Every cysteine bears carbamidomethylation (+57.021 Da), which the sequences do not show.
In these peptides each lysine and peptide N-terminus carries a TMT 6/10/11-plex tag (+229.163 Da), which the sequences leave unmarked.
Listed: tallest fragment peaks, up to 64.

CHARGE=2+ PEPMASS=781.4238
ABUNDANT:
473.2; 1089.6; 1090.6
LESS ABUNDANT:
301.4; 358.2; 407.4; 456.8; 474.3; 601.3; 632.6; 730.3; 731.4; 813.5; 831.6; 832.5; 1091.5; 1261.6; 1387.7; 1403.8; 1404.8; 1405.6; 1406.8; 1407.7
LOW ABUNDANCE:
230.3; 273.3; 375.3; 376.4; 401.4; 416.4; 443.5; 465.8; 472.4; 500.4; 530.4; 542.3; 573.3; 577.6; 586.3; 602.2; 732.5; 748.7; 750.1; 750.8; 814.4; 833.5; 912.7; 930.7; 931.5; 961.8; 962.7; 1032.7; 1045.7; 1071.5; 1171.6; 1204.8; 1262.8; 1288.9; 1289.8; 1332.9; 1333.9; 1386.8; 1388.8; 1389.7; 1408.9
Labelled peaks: y6 at 632.6, y8 +TV at 832.5, y9 +E at 961.8, y10 +A at 1032.7, y11 +G at 1089.6, y12 +D at 1204.8, y13 +G at 1261.6, b1 +A at 301.4, b2 +G at 358.2, b3 +D at 473.2, b4 +G at 530.4, b5 +A at 601.3, b6 +E at 730.3, b7 +T at 831.6, b8 +V at 930.7, b12 at 1288.9, b13 +V at 1387.7, y11-18 at 1071.5, b7-18 at 813.5, b8-18 at 912.7, b11-18 at 1171.6, a1 at 273.3, a5 at 573.3, b3 13C at 474.3, b5 13C at 602.2, b7-18 13C at 814.4, y8 13C at 833.5, y11 13C at 1090.6, y13 13C at 1262.8, b12 13C at 1289.8, b13 13C at 1388.8
Potential peptides:
- AGDGAETVSTAVVR: 99%
Modifications: only the fixed ones
Theoretical neutral mass: 1560.8310 Da
Precursor mass error: +1.3 ppm
Intensity explained: 64%
Taxon: Pelagomonas calceolata
Neutral mass: 1560.833 Da
Residues whose order the peaks leave open: S9-V12

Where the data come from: Biological source: Pelagomonas calceolata. Sample conditions: strain: CCMP1756; material: cells; medium: Aquil synthetic seawater; mixed conditions: iron replete, deplete and resupply at high and low light, day and night, plus pooled reference; fraction: 9. Enzyme used for proteolysis: trypsin. MS2 spectra: CID, acquired on LTQ Orbitrap Velos. Low-resolution MS/MS; allow 0.5 m/z on fragment masses.